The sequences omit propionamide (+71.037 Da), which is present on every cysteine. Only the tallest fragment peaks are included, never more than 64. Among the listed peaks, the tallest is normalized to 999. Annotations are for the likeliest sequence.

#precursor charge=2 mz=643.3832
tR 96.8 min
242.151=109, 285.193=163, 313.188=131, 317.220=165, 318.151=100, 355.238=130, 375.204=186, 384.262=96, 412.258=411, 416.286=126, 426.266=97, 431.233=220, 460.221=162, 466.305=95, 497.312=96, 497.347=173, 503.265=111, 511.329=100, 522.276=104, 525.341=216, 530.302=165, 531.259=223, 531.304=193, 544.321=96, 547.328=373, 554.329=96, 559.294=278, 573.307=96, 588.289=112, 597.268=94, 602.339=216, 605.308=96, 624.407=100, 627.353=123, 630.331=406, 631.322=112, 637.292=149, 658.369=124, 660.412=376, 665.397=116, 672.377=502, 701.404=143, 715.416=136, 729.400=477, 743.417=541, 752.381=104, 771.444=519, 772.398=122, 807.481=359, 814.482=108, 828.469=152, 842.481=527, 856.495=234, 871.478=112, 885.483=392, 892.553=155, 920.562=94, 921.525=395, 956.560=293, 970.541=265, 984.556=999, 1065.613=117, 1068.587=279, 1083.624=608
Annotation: b_3 (242.151), b_4 (355.238), b_5 (412.258), b_6 (525.341), b_7 (672.377), b_8 (771.444), b_9 (828.469), b_10 (885.483), b_11 (984.556), b_12 (1083.624), b_11-CH4SO (920.562), b_12-H2O (1065.613), a_5 (384.262), a_6 (497.347), a_11 (956.560), int. VGGV (313.188), int. GLM[Oxidation] (318.151), int. IGLM[Oxidation] (431.233)
Possible sequences:
  GAIIGLM[Oxidation]VGGVVIA (prob. 99%)
Elemental formula: C58H104N14O16S; Error: +3.3 ppm; Cleavages seen: 10 of 13; Measured neutral mass: 1284.752 Da

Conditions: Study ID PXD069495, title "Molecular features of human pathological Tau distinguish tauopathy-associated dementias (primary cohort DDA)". organism=Homo sapiens. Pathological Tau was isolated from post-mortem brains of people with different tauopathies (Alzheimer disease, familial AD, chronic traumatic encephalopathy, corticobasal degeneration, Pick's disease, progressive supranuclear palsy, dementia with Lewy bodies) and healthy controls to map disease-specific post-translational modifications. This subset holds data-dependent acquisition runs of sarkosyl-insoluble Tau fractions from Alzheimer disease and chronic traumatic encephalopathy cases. Sample conditions: material: cerebral cortex; clinical group: Alzheimer disease; extract: sarkosyl-insoluble fraction. Proteolytic enzyme: trypsin. Instrument | timsTOF Pro.